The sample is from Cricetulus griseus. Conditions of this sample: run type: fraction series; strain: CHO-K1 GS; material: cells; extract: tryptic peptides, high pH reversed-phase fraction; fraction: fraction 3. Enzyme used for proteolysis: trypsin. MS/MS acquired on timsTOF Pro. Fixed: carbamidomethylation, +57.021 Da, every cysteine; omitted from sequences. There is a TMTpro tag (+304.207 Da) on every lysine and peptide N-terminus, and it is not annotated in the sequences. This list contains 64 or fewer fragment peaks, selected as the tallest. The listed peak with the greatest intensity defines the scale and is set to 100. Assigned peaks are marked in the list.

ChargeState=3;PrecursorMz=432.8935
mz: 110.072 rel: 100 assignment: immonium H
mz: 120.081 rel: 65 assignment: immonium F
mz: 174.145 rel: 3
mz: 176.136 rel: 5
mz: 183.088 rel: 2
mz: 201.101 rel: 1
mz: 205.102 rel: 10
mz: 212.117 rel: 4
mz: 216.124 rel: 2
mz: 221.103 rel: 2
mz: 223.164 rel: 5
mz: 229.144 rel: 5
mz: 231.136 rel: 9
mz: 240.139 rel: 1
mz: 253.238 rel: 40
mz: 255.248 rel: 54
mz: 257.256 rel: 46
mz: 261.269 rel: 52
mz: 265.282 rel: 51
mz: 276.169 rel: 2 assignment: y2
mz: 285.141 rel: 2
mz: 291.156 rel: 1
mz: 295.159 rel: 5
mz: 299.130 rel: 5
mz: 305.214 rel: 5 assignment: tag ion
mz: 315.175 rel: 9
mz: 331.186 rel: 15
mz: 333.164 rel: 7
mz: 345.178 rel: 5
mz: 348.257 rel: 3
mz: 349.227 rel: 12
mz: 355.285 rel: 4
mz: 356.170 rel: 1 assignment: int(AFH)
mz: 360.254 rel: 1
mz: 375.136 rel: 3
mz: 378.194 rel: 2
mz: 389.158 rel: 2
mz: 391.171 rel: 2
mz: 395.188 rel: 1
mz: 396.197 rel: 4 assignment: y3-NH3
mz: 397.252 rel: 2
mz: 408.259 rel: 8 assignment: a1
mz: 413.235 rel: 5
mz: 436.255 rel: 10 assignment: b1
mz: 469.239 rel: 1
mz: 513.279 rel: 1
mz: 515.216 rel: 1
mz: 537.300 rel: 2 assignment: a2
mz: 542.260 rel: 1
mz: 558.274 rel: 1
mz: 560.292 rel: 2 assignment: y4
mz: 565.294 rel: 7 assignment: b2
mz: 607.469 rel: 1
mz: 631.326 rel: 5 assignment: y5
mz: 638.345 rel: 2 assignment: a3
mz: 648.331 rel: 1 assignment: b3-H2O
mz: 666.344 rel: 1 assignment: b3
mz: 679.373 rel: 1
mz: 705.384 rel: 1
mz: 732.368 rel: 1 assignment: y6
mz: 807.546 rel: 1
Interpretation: METAFHTR (confidence 0.95)
PTMs: only the fixed ones
Molecular formula: C50[13C]7H90N14[15N]2O16S
Error: -2.3 ppm
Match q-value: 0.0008
Precursor neutral mass: 1295.659 Da
Residues whose order the peaks leave open: F5-H6, T7-R8